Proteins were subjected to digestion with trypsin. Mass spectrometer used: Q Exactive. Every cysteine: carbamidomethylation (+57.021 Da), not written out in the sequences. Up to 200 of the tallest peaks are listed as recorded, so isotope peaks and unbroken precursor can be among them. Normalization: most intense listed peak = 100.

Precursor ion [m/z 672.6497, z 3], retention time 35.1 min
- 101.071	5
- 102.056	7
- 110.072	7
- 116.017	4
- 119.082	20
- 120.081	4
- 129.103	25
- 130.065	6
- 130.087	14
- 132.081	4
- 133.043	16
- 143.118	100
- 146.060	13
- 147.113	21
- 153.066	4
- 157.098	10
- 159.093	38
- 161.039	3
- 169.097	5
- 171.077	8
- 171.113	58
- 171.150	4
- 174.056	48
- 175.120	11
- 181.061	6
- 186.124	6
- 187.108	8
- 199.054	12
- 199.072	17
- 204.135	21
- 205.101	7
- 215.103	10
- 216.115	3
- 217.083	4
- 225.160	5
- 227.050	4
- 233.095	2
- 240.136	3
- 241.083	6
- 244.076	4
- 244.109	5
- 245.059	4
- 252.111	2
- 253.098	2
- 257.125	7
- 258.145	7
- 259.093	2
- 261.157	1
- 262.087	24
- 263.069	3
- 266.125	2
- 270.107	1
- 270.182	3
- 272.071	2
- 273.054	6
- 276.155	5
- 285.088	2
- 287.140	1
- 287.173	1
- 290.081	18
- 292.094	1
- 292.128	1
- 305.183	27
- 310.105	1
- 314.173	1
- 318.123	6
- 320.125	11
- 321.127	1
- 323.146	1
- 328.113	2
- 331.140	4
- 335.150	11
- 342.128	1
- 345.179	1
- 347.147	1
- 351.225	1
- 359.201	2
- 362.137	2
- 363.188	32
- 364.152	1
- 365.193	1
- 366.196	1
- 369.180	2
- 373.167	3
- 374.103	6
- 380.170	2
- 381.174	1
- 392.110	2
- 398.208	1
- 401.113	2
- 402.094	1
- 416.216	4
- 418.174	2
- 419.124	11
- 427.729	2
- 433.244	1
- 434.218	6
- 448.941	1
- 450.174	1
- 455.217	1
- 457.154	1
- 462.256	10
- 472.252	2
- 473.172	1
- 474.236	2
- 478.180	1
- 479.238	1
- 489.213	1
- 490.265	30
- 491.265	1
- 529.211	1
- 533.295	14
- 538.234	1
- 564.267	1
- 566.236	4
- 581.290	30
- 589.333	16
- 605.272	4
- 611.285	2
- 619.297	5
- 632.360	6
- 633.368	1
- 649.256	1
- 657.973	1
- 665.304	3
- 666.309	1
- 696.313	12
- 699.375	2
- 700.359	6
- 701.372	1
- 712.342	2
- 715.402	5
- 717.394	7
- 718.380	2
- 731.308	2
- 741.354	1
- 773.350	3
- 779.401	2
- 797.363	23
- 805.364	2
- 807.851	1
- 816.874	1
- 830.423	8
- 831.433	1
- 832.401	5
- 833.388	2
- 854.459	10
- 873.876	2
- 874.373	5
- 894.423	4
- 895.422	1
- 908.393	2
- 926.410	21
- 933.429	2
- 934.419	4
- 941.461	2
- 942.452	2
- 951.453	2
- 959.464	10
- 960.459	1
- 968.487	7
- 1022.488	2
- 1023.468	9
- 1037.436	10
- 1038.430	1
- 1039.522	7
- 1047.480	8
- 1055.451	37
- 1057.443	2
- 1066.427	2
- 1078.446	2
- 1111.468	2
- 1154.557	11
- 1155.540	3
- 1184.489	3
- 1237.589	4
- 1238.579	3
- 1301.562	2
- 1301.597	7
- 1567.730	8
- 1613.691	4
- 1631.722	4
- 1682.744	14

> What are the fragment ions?
147.113 (y1 +K), 204.135 (y2 +G), 305.183 (y3 +T), 433.244 (y4 +Q), 490.265 (y5 +G), 589.333 (y6 +V), 717.394 (y7 +Q), 359.201 (y7^2), 854.459 (y8 +H), 427.729 (y8^2), 968.487 (y9 +N), 1039.522 (y10 +A), 1154.557 (y11 +D), 1301.597 (y12 +M[Oxidation]), 1631.722 (y15 +SGW), 873.876 (y16^2 +D), 171.113 (b2 +AV), 270.182 (b3 +V), 129.103 (y1-18), 130.087 (y1-17), 186.124 (y2-18), 187.108 (y2-17), 287.173 (y3-18), 416.216 (y4-17), 472.252 (y5-18), 699.375 (y7-18), 700.359 (y7-17), 951.453 (y9-17), 1237.589 (y12-64), 1567.730 (y15-64), 807.851 (y15-17^2), 926.410 (b18-18^2), 143.118 (a2), 314.173 (VVD internal), 323.146 (ANH internal), 331.140 (SGW internal), 365.193 (HQV internal), 380.170 (NHQ internal), 478.180 (SGWM[Oxidation] internal), 479.238 (NHQV internal), 101.071 (imm(Q)), 110.072 (imm(H)), 159.093 (imm(W)), 366.196 (HQV internal isotope), 381.174 (NHQ internal isotope), 491.265 (y5 isotope)

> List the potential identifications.
1. AVVDSGWM[Oxidation]DANHQVGQTGK, probability 0.99

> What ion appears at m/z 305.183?
For m/z 305.183, the assignment is y3: the last 3 residues (TGK), charge 1+.

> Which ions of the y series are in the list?
y1, y2, y3, y4, y5, y6, y7, y8, y9, y10, y11, y12, y15 and y16.

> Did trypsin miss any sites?
There are none.